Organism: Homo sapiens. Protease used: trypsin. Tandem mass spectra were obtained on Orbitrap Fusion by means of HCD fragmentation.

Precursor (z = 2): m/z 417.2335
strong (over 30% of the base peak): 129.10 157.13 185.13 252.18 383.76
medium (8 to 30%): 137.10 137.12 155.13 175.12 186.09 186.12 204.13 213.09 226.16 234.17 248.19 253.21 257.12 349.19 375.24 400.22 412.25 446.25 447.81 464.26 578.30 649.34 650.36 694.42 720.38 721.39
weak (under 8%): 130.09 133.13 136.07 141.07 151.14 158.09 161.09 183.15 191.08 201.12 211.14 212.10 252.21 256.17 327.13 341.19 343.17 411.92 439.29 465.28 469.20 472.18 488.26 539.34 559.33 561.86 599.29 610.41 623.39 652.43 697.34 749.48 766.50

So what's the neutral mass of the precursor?
(m/z − 1.00728) × 2 = 832.452 Da.

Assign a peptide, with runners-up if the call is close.
LAANPDPK[Label:13C(6)15N(2)]
Confidence in the match: 0.99

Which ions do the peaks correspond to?
- y1, 155.13
- y2, 252.18
- y4, 464.26
- y5, 578.30
- y6, 649.34
- y7, 720.38
- b2, 185.13
- b3, 256.17
- y1-18, 137.12
- y2-18, 234.17
- y3-18, 349.19
- y4-18, 446.25
- a2, 157.13
- internal AAN, 257.12
- internal NPD, 327.13

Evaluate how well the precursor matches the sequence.
Calculation gives m/z 417.2340, hence an error of -1.2 ppm.

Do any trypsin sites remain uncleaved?
No missed cleavages.

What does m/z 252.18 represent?
That peak, m/z 252.18, is y2: the last 2 residues (PK), charge 1+.